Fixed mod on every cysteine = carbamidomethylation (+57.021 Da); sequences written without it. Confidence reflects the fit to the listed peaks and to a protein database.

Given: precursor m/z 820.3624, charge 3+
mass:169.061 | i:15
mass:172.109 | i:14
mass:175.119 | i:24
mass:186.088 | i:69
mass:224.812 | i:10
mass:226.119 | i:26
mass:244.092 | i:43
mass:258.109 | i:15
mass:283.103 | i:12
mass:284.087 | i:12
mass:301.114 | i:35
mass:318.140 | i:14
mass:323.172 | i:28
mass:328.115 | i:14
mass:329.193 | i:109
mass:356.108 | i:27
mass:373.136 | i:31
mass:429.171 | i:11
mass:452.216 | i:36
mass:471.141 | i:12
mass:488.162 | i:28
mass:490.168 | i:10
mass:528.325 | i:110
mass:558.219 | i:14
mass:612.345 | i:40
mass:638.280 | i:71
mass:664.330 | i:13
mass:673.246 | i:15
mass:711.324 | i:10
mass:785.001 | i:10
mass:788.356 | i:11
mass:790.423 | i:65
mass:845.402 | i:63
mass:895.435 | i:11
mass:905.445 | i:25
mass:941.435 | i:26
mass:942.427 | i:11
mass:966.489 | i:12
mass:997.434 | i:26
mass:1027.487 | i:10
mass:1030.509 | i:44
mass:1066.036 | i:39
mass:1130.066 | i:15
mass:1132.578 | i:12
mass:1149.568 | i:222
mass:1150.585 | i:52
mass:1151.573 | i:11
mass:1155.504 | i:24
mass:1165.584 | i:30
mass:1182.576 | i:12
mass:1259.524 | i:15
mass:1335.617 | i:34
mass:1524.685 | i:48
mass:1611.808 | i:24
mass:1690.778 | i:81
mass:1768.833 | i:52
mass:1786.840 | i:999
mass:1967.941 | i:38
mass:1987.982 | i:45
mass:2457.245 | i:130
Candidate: NADQEDPPQEGEPFDFDAKPGR, probability 99%
Modifications: none; Monoisotopic mass: 2458.0673 Da; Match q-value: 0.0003; Precursor neutral mass: 2458.065 Da; Order not fixed by the main ion series: N1-A2, P8-E10, G11-E12, P13-F14, F16-D17, A18-K19, P20-G21
Ion assignments:
mass:169.061 | i:15 | id:b(2)-NH3
mass:172.109 | i:14 | id:none
mass:175.119 | i:24 | id:y(1)
mass:186.088 | i:69 | id:b(2)
mass:224.812 | i:10 | id:none
mass:226.119 | i:26 | id:PQ internal
mass:244.092 | i:43 | id:DQ internal
mass:258.109 | i:15 | id:QE internal
mass:283.103 | i:12 | id:b(3)-H2O
mass:284.087 | i:12 | id:b(3)-NH3
mass:301.114 | i:35 | id:b(3)
mass:318.140 | i:14 | id:none
mass:323.172 | i:28 | id:PPQ internal
mass:328.115 | i:14 | id:none
mass:329.193 | i:109 | id:y(3)
mass:356.108 | i:27 | id:none
mass:373.136 | i:31 | id:DQE internal
mass:429.171 | i:11 | id:b(4)
mass:452.216 | i:36 | id:PPQE internal
mass:471.141 | i:12 | id:none
mass:488.162 | i:28 | id:DQED internal
mass:490.168 | i:10 | id:none
mass:528.325 | i:110 | id:y(5)
mass:558.219 | i:14 | id:b(5)
mass:612.345 | i:40 | id:none
mass:638.280 | i:71 | id:PPQEGE internal
mass:664.330 | i:13 | id:none
mass:673.246 | i:15 | id:b(6)
mass:711.324 | i:10 | id:none
mass:785.001 | i:10 | id:none
mass:788.356 | i:11 | id:y(14)-NH3++
mass:790.423 | i:65 | id:y(7)
mass:845.402 | i:63 | id:y(15)++
mass:895.435 | i:11 | id:none
mass:905.445 | i:25 | id:y(8)
mass:941.435 | i:26 | id:none
mass:942.427 | i:11 | id:y(17)-H2O++
mass:966.489 | i:12 | id:none
mass:997.434 | i:26 | id:none
mass:1027.487 | i:10 | id:none
mass:1030.509 | i:44 | id:none
mass:1066.036 | i:39 | id:none
mass:1130.066 | i:15 | id:none
mass:1132.578 | i:12 | id:none
mass:1149.568 | i:222 | id:y(10)
mass:1150.585 | i:52 | id:none
mass:1151.573 | i:11 | id:none
mass:1155.504 | i:24 | id:none
mass:1165.584 | i:30 | id:none
mass:1182.576 | i:12 | id:none
mass:1259.524 | i:15 | id:none
mass:1335.617 | i:34 | id:y(12)
mass:1524.685 | i:48 | id:none
mass:1611.808 | i:24 | id:none
mass:1690.778 | i:81 | id:none
mass:1768.833 | i:52 | id:y(16)-H2O
mass:1786.840 | i:999 | id:y(16)
mass:1967.941 | i:38 | id:none
mass:1987.982 | i:45 | id:none
mass:2457.245 | i:130 | id:none

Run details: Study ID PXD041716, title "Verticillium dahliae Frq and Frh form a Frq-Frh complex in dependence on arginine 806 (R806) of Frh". The sample originates from Verticillium dahliae JR2. Experimental condition: strain: JR2; material: mycelium; medium: simulated xylem medium; time: 2 days; extract: GFP pull-down eluate. The protease here was trypsin. The data come from Q Exactive HF. Charge deconvolution was applied to those fragments whose charge was readable.